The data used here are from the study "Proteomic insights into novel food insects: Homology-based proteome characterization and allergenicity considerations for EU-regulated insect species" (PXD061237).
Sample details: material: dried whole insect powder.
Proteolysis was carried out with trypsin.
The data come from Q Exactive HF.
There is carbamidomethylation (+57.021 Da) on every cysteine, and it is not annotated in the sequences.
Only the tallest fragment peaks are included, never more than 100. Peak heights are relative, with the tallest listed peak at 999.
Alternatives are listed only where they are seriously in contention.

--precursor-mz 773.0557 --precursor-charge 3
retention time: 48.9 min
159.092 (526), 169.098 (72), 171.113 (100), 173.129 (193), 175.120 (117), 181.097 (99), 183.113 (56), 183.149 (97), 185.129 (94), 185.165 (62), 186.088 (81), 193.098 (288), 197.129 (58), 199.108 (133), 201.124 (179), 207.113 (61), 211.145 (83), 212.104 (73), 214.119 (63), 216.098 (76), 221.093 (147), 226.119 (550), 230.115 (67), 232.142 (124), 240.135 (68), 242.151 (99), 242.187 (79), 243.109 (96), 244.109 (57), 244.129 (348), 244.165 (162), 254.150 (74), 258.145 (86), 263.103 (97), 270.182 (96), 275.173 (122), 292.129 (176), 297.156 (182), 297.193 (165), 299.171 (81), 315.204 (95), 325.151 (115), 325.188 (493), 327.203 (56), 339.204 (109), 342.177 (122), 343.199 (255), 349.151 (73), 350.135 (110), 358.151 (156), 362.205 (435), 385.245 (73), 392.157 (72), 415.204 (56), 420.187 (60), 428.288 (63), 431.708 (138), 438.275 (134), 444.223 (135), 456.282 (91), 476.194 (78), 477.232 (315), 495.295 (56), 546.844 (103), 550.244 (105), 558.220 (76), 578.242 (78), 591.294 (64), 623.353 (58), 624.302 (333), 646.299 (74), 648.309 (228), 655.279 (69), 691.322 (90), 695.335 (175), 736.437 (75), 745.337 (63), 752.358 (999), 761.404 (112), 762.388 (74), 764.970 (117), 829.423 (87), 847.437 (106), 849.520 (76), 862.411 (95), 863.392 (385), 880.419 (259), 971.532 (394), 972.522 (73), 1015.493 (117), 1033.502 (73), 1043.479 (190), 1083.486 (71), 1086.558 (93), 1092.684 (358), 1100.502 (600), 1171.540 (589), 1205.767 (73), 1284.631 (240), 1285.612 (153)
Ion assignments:
* 275.173 = y2 +QK
* 362.205 = y3 +S
* 477.232 = y4 +D
* 624.302 = y5 +F
* 695.335 = y6 +A
* 752.358 = y7 +G
* 880.419 = y8 +Q
* 1043.479 = y9 +Y
* 1100.502 = y10 +G
* 1171.540 = y11 +A
* 1284.631 = y12 +L
* 244.129 = b3 +AAT
* 343.199 = b4 +V
* 456.282 = b5 +L
* 847.437 = b9
* 1033.502 = b10 +W
* 258.145 = y2-NH3
* 230.115 = y4-H2O++
* 862.411 = y8-H2O
* 863.392 = y8-NH3
* 431.708 = y8-H2O++
* 1083.486 = y10-NH3
* 226.119 = b3-H2O
* 325.188 = b4-H2O
* 438.275 = b5-H2O
* 495.295 = b6-H2O
* 829.423 = b9-H2O
* 1015.493 = b10-H2O
* 315.204 = a4
* 428.288 = a5
* 171.113 = internal LG
* 173.129 = internal TV-CO
* 183.113 = internal TV-H2O
* 185.129 = internal LA
* 186.088 = internal QG
* 193.098 = internal GY-CO
* 201.124 = internal TV
* 216.098 = internal SQ
* 221.093 = internal GY
* 242.151 = internal LAG
* 244.109 = internal GW
* 263.103 = internal FD
* 270.182 = internal VLG
* 292.129 = internal YQ
* 349.151 = internal GYQ
* 350.135 = internal FDS
* 358.151 = internal NGW
* 385.245 = internal ATVL
* 392.157 = internal GYNG
* 420.187 = internal AGYQ
* 159.092 = imm W
Peptide: AATVLGYNGWLAGYQGAFDSQK 0.99
Modified residues: none | Molecular formula: C106H153N27O32 | Calculated monoisotopic mass: 2316.1175 Da | Mass error: +12.0 ppm | Explained intensity: 67% | Cleavages seen: 15 of 21 | Protein match: Mitochondrial voltage-dependent anion channel (VDAC, M1PVC8) | Residues: 139-160 | Precursor neutral mass: 2316.145 Da | Residues whose order the peaks leave open: A1-T3, G6-G9, Q21-K22